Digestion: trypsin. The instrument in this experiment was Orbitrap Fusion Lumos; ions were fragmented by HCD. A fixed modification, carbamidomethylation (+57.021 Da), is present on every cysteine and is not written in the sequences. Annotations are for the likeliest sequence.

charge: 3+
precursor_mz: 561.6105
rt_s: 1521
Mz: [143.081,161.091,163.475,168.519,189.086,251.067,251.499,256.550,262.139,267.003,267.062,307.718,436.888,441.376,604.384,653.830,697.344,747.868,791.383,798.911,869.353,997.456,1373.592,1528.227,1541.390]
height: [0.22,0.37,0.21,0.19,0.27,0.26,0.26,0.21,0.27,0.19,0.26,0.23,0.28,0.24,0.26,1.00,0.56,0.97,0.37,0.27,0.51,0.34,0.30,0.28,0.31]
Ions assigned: [(161.091, "a2"), (189.086, "b2"), (262.139, "a3"), (697.344, "y11++"), (747.868, "y12++"), (791.383, "b8")]
Candidate sequences: {"TSTLVSDSPWRDYR": 0.45, "anything else": 0.55}